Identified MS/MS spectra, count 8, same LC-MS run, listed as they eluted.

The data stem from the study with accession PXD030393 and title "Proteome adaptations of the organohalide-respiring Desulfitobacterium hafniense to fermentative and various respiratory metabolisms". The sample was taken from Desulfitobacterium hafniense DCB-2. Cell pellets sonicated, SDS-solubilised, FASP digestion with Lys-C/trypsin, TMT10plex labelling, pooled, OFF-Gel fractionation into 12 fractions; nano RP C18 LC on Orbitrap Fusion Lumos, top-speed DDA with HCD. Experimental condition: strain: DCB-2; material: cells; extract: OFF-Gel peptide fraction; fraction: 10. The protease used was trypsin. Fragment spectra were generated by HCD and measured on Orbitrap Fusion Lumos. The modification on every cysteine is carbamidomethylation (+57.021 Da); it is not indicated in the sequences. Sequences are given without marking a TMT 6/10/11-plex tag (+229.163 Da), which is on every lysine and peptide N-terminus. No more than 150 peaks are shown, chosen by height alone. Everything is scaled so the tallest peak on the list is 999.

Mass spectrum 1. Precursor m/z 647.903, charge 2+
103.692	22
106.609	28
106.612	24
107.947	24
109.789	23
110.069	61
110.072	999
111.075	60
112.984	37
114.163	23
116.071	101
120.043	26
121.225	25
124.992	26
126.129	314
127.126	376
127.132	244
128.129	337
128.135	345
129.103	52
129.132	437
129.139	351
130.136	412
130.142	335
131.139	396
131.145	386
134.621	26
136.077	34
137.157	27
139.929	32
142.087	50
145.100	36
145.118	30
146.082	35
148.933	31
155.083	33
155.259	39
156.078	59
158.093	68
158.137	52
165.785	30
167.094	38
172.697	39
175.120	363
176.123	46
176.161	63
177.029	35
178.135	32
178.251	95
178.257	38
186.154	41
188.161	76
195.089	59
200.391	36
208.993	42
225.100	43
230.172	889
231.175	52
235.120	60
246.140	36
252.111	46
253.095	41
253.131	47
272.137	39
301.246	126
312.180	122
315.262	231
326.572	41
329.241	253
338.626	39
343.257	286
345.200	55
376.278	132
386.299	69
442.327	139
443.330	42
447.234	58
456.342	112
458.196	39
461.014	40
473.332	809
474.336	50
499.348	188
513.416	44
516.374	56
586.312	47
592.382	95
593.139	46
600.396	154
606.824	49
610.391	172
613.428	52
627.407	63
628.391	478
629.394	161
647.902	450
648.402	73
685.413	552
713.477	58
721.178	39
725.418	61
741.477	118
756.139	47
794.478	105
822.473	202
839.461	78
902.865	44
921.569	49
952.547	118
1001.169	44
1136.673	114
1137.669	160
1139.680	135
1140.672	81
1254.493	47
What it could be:
1) IINDHPK, probability 99%
PTMs: only the fixed ones
Measured neutral mass: 1293.791 Da
Ions assigned: {"110.072": "immonium H", "230.172": "whole tag", "473.332": "y2", "685.413": "b4", "647.902": "p^2+", "129.132": "tag reporter", "130.136": "tag reporter", "131.139": "tag reporter", "131.145": "tag reporter", "127.126": "tag reporter", "129.139": "tag reporter", "128.135": "tag reporter", "128.129": "tag reporter", "130.142": "tag reporter", "126.129": "tag reporter", "343.257": "b1", "127.132": "tag reporter", "315.262": "a1", "822.473": "b5", "610.391": "y3", "376.278": "y1", "952.547": "y6", "456.342": "b2", "794.478": "a5", "592.382": "y3-18", "839.461": "y5", "648.402": "p^2+ isotope", "725.418": "y4", "111.075": "immonium H isotope", "231.175": "whole tag isotope", "474.336": "y2 isotope"}

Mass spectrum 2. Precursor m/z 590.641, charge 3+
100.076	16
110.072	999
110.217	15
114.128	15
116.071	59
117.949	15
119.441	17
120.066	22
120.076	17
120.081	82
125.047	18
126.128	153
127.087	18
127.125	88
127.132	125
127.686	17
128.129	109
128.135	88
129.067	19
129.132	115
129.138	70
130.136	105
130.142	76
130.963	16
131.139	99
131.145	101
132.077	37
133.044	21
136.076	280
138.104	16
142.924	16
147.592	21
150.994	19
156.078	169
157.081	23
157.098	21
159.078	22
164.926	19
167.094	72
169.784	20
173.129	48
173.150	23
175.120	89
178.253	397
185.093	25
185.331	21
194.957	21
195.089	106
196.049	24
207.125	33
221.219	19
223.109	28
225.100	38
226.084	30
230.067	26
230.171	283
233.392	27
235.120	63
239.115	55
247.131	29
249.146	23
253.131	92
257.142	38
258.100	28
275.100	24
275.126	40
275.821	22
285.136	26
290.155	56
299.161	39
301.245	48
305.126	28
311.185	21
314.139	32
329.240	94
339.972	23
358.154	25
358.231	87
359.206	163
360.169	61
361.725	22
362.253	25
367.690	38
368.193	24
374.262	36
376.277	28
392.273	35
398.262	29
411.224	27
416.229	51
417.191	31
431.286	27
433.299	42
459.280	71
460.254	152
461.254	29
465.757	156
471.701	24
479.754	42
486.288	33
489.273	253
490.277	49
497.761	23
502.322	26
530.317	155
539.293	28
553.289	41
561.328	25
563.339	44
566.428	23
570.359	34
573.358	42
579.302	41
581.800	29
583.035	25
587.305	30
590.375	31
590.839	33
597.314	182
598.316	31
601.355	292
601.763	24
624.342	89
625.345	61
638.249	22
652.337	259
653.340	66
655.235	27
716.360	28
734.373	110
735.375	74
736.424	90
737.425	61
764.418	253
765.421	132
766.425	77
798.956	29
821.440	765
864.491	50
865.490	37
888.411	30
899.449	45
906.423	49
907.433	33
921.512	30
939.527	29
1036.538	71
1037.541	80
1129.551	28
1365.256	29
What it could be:
1) VCYIVGN[+0.9840]HHTPSR, probability 99%
PTMs: deamidation on N7
Measured neutral mass: 1768.901 Da
Ions assigned: {"110.072": "immonium H", "230.171": "whole tag", "136.076": "immonium Y", "652.337": "b3", "489.273": "b2", "597.314": "y5", "359.206": "y3", "126.128": "tag reporter", "460.254": "y4", "127.132": "tag reporter", "129.132": "tag reporter", "734.373": "y6", "128.129": "tag reporter", "130.136": "tag reporter", "131.145": "tag reporter", "131.139": "tag reporter", "329.240": "b1", "624.342": "a3", "175.120": "y1", "127.125": "tag reporter", "128.135": "tag reporter", "1037.541": "b7 isotope", "130.142": "tag reporter", "735.375": "y6 isotope", "1036.538": "b7", "129.138": "tag reporter", "653.340": "b3 isotope", "625.345": "a3 isotope", "290.155": "y5-18^2+", "864.491": "b5", "490.277": "b2 isotope", "906.423": "y8", "301.245": "a1", "579.302": "y5-18", "299.161": "y5^2+", "367.690": "y6^2+", "865.490": "b5 isotope", "907.433": "y8 isotope", "598.316": "y5 isotope", "587.305": "b8^2+", "921.512": "b6", "888.411": "y8-18", "461.254": "y4 isotope", "716.360": "y6-18", "368.193": "y6^2+ isotope", "133.044": "immonium C(cam)"}

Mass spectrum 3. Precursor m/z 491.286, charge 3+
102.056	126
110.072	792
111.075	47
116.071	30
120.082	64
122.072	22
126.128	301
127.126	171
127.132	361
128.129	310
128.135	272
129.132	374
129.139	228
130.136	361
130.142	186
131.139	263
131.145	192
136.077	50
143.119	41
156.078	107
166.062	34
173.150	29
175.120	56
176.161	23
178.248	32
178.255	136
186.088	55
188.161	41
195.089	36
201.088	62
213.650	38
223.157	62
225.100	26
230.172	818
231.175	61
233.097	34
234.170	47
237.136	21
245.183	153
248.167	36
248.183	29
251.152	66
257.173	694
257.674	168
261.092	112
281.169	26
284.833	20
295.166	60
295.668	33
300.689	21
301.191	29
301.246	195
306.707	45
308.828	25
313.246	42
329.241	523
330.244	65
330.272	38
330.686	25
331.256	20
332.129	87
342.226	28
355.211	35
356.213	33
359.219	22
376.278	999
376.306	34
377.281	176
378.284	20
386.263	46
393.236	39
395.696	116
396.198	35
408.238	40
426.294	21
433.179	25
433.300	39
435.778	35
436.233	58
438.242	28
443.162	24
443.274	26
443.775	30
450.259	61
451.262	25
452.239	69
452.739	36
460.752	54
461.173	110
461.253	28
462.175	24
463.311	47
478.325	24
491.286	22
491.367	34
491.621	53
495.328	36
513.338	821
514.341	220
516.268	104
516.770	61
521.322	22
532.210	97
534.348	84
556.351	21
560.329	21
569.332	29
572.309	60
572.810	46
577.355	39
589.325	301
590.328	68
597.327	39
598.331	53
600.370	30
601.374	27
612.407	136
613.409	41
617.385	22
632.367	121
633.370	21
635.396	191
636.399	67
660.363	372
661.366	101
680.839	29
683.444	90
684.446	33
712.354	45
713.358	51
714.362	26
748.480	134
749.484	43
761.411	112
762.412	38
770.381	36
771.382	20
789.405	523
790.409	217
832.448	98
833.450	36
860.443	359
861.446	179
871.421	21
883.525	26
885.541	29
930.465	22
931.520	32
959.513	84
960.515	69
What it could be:
1) VPM[+31.9898]AEAVHK, probability 90%
PTMs: dioxidation on M3
Measured neutral mass: 1470.836 Da
Ions assigned: {"376.278": "y1", "513.338": "y2", "230.172": "whole tag", "110.072": "immonium H", "257.173": "y2^2+", "329.241": "b1", "789.405": "b5", "129.132": "tag reporter", "660.363": "b4", "130.136": "tag reporter", "127.132": "tag reporter", "860.443": "b6", "128.129": "tag reporter", "589.325": "b3", "126.128": "tag reporter", "128.135": "tag reporter", "131.139": "tag reporter", "129.139": "tag reporter", "514.341": "y2 isotope", "790.409": "b5 isotope", "301.246": "a1", "131.145": "tag reporter", "130.142": "tag reporter", "861.446": "b6 isotope", "377.281": "y1 isotope", "127.126": "tag reporter", "257.674": "y2^2+ isotope", "612.407": "y3", "102.056": "immonium E", "632.367": "a4", "261.092": "PM[+31.9898] internal", "761.411": "a5", "461.173": "PM[+31.9898]AE internal", "661.366": "b4 isotope", "832.448": "a6", "532.210": "PM[+31.9898]AEA internal", "683.444": "y4", "332.129": "PM[+31.9898]A internal", "959.513": "b7", "960.515": "b7 isotope", "590.328": "b3 isotope", "330.244": "b1 isotope", "201.088": "AE internal", "231.175": "whole tag isotope", "572.309": "y8^2+", "111.075": "immonium H isotope", "572.810": "y8^2+ isotope", "306.707": "y3^2+", "613.409": "y3 isotope", "762.412": "a5 isotope", "833.450": "a6 isotope", "495.328": "y2-18", "233.097": "PM[+31.9898]-28 internal", "684.446": "y4 isotope", "931.520": "a7", "342.226": "y4^2+", "883.525": "y6", "462.175": "PM[+31.9898]AE internal isotope", "491.286": "p^3+", "237.136": "VH internal", "426.294": "b2", "633.370": "a4 isotope", "378.284": "y1 2nd isotope"}

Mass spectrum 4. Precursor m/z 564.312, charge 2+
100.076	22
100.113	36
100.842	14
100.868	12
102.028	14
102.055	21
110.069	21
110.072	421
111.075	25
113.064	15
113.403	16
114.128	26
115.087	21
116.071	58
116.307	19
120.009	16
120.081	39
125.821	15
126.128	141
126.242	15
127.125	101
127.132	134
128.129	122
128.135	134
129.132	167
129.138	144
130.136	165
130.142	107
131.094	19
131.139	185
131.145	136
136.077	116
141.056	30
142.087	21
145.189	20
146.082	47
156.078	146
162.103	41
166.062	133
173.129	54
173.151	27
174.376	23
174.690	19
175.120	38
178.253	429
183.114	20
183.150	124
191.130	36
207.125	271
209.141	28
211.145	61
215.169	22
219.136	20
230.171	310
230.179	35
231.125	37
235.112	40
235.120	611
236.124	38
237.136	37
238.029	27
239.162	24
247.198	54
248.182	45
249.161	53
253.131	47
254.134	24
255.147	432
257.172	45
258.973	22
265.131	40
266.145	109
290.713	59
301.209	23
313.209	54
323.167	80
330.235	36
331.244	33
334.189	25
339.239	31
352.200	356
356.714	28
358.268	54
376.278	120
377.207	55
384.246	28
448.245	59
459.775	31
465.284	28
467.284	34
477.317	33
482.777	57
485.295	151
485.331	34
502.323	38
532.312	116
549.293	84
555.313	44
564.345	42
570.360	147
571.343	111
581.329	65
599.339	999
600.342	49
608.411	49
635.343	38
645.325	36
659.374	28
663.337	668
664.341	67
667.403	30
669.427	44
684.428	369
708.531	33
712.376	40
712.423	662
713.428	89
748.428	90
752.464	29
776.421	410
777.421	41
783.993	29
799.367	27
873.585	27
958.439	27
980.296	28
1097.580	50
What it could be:
1) M[+15.9949]ATNLPHV, probability 99%
PTMs: oxidation on M1
Measured neutral mass: 1126.609 Da
Ions assigned: {"599.339": "b4-64", "663.337": "b4", "712.423": "b5-64", "255.147": "y2", "110.072": "immonium H", "776.421": "b5", "352.200": "y3", "230.171": "whole tag", "131.139": "tag reporter", "129.132": "tag reporter", "130.136": "tag reporter", "485.295": "b3-64", "129.138": "tag reporter", "126.128": "tag reporter", "131.145": "tag reporter", "127.132": "tag reporter", "128.135": "tag reporter", "128.129": "tag reporter", "532.312": "p-64^2+", "130.142": "tag reporter", "127.125": "tag reporter", "748.428": "a5", "713.428": "b5-64 isotope", "549.293": "b3", "664.341": "b4 isotope", "448.245": "b2", "377.207": "b1", "600.342": "b4-64 isotope", "777.421": "b5 isotope", "635.343": "a4", "237.136": "y2-18", "645.325": "b4-18", "384.246": "b2-64", "465.284": "y4", "111.075": "immonium H isotope", "334.189": "y3-18", "100.076": "y1-18"}

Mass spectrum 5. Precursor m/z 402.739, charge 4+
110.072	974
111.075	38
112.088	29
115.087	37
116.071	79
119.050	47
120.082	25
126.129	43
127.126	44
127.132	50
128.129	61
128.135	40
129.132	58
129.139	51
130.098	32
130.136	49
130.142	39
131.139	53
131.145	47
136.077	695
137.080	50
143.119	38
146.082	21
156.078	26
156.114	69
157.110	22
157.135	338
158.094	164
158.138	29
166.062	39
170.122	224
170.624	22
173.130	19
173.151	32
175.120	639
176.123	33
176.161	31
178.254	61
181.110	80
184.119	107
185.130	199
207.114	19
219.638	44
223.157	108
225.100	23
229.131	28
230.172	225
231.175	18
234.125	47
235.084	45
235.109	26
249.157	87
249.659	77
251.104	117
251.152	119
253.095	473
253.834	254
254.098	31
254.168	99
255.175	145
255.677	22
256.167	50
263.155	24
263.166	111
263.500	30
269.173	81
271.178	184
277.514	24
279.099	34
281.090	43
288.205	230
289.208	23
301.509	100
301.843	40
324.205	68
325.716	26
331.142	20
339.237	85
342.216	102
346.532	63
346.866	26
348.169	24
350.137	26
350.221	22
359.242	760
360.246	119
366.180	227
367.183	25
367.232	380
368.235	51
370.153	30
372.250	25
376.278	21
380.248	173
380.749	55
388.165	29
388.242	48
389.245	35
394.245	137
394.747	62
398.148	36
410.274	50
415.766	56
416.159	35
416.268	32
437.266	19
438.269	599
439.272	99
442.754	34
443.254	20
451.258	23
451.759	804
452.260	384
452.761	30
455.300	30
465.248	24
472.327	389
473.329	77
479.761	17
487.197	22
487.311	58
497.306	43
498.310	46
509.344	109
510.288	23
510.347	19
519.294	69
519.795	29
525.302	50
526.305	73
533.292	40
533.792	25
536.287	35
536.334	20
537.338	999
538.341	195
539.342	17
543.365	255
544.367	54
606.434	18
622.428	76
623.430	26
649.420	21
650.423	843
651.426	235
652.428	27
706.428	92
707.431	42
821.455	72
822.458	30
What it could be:
1) HAVLHDYAIALR, probability 99%
PTMs: only the fixed ones
Measured neutral mass: 1606.927 Da
Ions assigned: {"537.338": "b3", "110.072": "immonium H", "650.423": "b4", "451.759": "b6^2+", "359.242": "y3", "136.077": "immonium Y", "175.120": "y1", "438.269": "b2", "253.095": "HD internal", "472.327": "y4", "452.260": "b6^2+ isotope", "367.232": "b1", "157.135": "AI-28 internal", "543.365": "y5", "651.426": "b4 isotope", "288.205": "y2", "366.180": "LHD internal", "230.172": "whole tag", "185.130": "AI internal", "538.341": "b3 isotope", "271.178": "y2-17", "158.094": "y1-17", "394.245": "b5^2+", "360.246": "y3 isotope", "251.152": "LH internal", "251.104": "DY-28 internal", "263.166": "b5^3+", "509.344": "a3", "223.157": "LH-28 internal", "184.119": "b1^2+", "342.216": "y3-17", "301.509": "b6^3+", "439.272": "b2 isotope", "706.428": "y6", "339.237": "a1", "269.173": "b3^2+", "473.329": "y4 isotope", "622.428": "a4", "821.455": "y7", "394.747": "b5^2+ isotope", "128.129": "tag reporter", "129.132": "tag reporter", "544.367": "y5 isotope", "131.139": "tag reporter", "129.139": "tag reporter", "368.235": "b1 isotope", "256.167": "AIA internal", "127.132": "tag reporter", "137.080": "immonium Y isotope", "410.274": "a2", "130.136": "tag reporter", "131.145": "tag reporter", "219.638": "b2^2+", "127.126": "tag reporter", "126.129": "tag reporter", "707.431": "y6 isotope", "128.135": "tag reporter", "533.292": "b7^2+", "301.843": "b6^3+ isotope", "130.142": "tag reporter", "111.075": "immonium H isotope", "416.159": "HDY internal", "279.099": "DY internal", "442.754": "b6-18^2+", "176.123": "y1 isotope", "254.098": "HD internal isotope", "455.300": "y4-17", "263.500": "b5^3+ isotope", "452.761": "b6^2+ 2nd isotope", "822.458": "y7 isotope", "112.088": "immonium R-17", "158.138": "AI-28 internal isotope", "652.428": "b4 2nd isotope", "350.137": "DYA internal", "623.430": "a4 isotope", "235.109": "YA internal", "325.716": "b4^2+", "533.792": "b7^2+ isotope", "367.183": "LHD internal isotope", "465.248": "VLHD internal", "289.208": "y2 isotope", "225.100": "HD-28 internal", "350.221": "VLH internal", "487.197": "HDYA internal", "157.110": "y1-18", "443.254": "b6-18^2+ isotope", "207.114": "YA-28 internal", "510.347": "a3 isotope", "231.175": "whole tag isotope", "479.761": "y8^2+", "539.342": "b3 2nd isotope"}

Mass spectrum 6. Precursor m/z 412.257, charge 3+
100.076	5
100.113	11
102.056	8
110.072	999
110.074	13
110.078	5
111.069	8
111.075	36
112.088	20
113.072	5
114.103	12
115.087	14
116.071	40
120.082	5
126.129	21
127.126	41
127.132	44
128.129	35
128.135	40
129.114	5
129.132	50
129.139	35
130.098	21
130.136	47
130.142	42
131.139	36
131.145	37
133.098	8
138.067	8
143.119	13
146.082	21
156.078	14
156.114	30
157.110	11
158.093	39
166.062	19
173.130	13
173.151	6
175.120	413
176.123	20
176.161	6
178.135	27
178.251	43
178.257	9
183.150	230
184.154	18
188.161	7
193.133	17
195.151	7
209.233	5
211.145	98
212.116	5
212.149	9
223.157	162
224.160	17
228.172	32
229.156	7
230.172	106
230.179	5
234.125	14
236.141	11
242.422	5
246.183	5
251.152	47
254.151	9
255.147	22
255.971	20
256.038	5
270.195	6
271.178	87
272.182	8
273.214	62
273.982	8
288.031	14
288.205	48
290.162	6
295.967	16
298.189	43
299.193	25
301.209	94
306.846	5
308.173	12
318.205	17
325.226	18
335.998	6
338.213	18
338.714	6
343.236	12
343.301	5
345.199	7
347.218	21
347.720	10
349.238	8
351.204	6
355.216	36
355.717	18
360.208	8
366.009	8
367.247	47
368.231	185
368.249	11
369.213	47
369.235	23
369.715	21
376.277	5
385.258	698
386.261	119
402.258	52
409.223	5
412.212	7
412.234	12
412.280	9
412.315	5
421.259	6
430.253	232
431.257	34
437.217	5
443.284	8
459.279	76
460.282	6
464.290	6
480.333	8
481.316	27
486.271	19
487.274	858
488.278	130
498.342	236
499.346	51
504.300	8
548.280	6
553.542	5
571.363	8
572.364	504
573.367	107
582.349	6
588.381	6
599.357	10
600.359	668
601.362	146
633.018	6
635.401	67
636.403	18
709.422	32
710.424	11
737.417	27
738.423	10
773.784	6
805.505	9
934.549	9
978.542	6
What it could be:
1) AQ[+0.9840]GIHIPIR, probability 99%
PTMs: deamidation on Q2
Measured neutral mass: 1233.749 Da
Ions assigned: {"110.072": "immonium H", "487.274": "b3", "385.258": "y3", "600.359": "b4", "572.364": "a4", "175.120": "y1", "498.342": "y4", "430.253": "b2", "183.150": "IP-28 internal", "368.231": "y3-17", "223.157": "IH-28 internal", "601.362": "b4 isotope", "488.278": "b3 isotope", "386.261": "y3 isotope", "573.367": "a4 isotope", "230.172": "whole tag", "211.145": "IP internal", "301.209": "b1", "271.178": "y2-17", "459.279": "a3", "635.401": "y5", "273.214": "a1", "402.258": "a2", "499.346": "y4 isotope", "129.132": "tag reporter", "288.205": "y2", "251.152": "IH internal", "367.247": "y3-18", "130.136": "tag reporter", "369.213": "b5^2+", "127.132": "tag reporter", "130.142": "tag reporter", "127.126": "tag reporter", "128.135": "tag reporter", "158.093": "y1-17", "131.145": "tag reporter", "131.139": "tag reporter", "128.129": "tag reporter", "129.139": "tag reporter", "431.257": "b2 isotope", "709.422": "a5", "737.417": "b5", "481.316": "y4-17", "369.235": "y3-17 isotope", "126.129": "tag reporter", "369.715": "b5^2+ isotope", "112.088": "immonium R-17", "176.123": "y1 isotope", "184.154": "IP-28 internal isotope", "636.403": "y5 isotope", "318.205": "y5^2+", "193.133": "y3^2+", "224.160": "IH-28 internal isotope", "308.173": "GIH internal", "368.249": "y3-18 isotope", "710.424": "a5 isotope", "157.110": "y1-18", "738.423": "b5 isotope", "212.149": "IP internal isotope", "805.505": "y7", "934.549": "y8", "480.333": "y4-18", "360.208": "b5-18^2+", "272.182": "y2-17 isotope", "460.282": "a3 isotope", "421.259": "GIHI internal", "270.195": "y2-18", "582.349": "b4-18", "129.114": "immonium R", "437.217": "Q[+0.9840]GIH internal"}

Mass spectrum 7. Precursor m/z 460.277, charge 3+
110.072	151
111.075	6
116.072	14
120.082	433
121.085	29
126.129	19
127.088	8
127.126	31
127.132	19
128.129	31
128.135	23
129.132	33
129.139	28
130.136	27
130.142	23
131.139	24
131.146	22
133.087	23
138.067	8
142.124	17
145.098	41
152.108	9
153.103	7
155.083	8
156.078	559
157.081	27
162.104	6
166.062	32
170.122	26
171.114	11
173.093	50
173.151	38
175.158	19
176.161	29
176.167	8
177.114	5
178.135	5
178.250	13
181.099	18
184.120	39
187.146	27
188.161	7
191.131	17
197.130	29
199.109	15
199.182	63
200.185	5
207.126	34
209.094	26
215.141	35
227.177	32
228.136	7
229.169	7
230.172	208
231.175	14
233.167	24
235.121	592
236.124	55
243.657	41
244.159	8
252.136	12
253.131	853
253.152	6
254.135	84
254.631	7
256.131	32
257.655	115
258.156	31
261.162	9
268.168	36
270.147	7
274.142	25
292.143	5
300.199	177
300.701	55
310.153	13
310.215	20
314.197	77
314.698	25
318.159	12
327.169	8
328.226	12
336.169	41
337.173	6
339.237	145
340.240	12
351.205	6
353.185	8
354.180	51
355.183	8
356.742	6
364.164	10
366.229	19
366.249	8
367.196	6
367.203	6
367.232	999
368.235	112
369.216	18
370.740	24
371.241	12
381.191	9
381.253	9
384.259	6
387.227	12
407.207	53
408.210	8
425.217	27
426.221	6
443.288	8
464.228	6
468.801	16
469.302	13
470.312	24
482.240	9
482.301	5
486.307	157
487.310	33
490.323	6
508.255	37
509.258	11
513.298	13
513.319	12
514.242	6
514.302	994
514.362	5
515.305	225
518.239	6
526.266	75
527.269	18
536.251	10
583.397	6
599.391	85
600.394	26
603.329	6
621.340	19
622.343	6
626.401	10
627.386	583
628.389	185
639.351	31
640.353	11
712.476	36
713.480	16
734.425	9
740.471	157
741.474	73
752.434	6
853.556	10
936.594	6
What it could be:
1) HFLLLTATPH, probability 99%
PTMs: only the fixed ones
Measured neutral mass: 1377.809 Da
Ions assigned: {"367.232": "b1", "514.302": "b2", "253.131": "y2", "235.121": "y2-18", "627.386": "b3", "156.078": "y1", "120.082": "immonium F", "515.305": "b2 isotope", "230.172": "whole tag", "628.389": "b3 isotope", "740.471": "b4", "486.307": "a2", "110.072": "immonium H", "339.237": "a1", "257.655": "b2^2+", "368.235": "b1 isotope", "599.391": "a3", "254.135": "y2 isotope", "314.197": "b3^2+", "526.266": "y5", "741.474": "b4 isotope", "199.182": "LL-28 internal", "236.124": "y2-18 isotope", "407.207": "y4-18", "354.180": "y3", "173.093": "TA internal", "336.169": "y3-18", "145.098": "TA-28 internal", "184.120": "b1^2+", "508.255": "y5-18", "712.476": "a4", "215.141": "LT internal", "487.310": "a2 isotope", "129.132": "tag reporter", "256.131": "TAT-18 internal", "227.177": "LL internal", "639.351": "y6", "258.156": "b2^2+ isotope", "127.126": "tag reporter", "128.129": "tag reporter", "121.085": "immonium F isotope", "197.130": "LT-18 internal", "129.139": "tag reporter", "130.136": "tag reporter", "187.146": "LT-28 internal", "425.217": "y4", "157.081": "y1 isotope", "600.394": "a3 isotope", "314.698": "b3^2+ isotope", "274.142": "TAT internal", "131.139": "tag reporter", "370.740": "b4^2+", "233.167": "FL-28 internal", "128.135": "tag reporter", "130.142": "tag reporter", "131.146": "tag reporter", "310.215": "LLT-18 internal", "126.129": "tag reporter", "621.340": "y6-18", "127.132": "tag reporter", "181.099": "TP-18 internal", "527.269": "y5 isotope", "713.480": "a4 isotope", "468.801": "b6-18^2+", "199.109": "TP internal", "231.175": "whole tag isotope", "469.302": "b6-18^2+ isotope", "340.240": "a1 isotope", "387.227": "LTAT internal", "252.136": "ATP-18 internal", "371.241": "b4^2+ isotope", "328.226": "LLT internal", "171.114": "TP-28 internal", "640.353": "y6 isotope", "509.258": "y5-18 isotope", "853.556": "b5", "734.425": "y7-18", "261.162": "FL internal", "408.210": "y4-18 isotope", "155.083": "TA-18 internal", "355.183": "y3 isotope", "138.067": "y1-18", "254.631": "y5-18^2+", "270.147": "ATP internal", "337.173": "y3-18 isotope", "752.434": "y7", "622.343": "y6-18 isotope", "111.075": "immonium H isotope", "426.221": "y4 isotope", "936.594": "b6-18", "200.185": "LL-28 internal isotope"}

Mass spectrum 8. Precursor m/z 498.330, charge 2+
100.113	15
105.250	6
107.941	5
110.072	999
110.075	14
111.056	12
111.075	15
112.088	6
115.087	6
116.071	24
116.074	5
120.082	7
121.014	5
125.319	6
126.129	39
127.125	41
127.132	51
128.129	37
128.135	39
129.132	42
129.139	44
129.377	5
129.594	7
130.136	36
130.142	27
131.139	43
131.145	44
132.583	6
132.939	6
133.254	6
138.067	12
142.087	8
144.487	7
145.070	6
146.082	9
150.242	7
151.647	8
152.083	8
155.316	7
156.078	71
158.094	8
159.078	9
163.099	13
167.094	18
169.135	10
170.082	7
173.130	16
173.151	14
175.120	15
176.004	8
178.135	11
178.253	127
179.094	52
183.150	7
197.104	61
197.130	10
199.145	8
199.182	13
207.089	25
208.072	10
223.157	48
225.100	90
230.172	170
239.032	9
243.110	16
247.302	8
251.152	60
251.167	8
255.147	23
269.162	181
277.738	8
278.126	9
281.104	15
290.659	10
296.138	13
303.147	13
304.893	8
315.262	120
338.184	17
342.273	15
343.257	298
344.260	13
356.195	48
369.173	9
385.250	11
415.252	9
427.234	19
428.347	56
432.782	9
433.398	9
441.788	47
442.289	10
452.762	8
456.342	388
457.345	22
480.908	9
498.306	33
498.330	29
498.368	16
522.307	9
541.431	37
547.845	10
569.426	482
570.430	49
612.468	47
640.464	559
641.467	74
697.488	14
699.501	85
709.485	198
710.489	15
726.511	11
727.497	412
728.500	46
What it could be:
1) IILASHL, probability 95%
PTMs: only the fixed ones
Measured neutral mass: 994.645 Da
Ions assigned: {"110.072": "immonium H", "640.464": "b4", "569.426": "b3", "727.497": "b5", "456.342": "b2", "343.257": "b1", "709.485": "b5-18", "269.162": "y2", "230.172": "whole tag", "315.262": "a1", "225.100": "SH internal", "699.501": "a5", "641.467": "b4 isotope", "197.104": "SH-28 internal", "251.152": "y2-18", "428.347": "a2", "127.132": "tag reporter", "570.430": "b3 isotope", "356.195": "y3", "612.468": "a4", "728.500": "b5 isotope", "129.139": "tag reporter", "131.145": "tag reporter", "131.139": "tag reporter", "129.132": "tag reporter", "127.125": "tag reporter", "126.129": "tag reporter", "128.135": "tag reporter", "128.129": "tag reporter", "541.431": "a3", "130.136": "tag reporter", "498.330": "p^2+", "130.142": "tag reporter", "207.089": "SH-18 internal", "457.345": "b2 isotope", "427.234": "y4", "338.184": "y3-18", "710.489": "b5-18 isotope", "111.075": "immonium H isotope", "296.138": "ASH internal", "344.260": "b1 isotope", "385.250": "ILAS internal", "278.126": "ASH-18 internal", "159.078": "AS internal", "432.782": "b6^2+", "522.307": "y5-18"}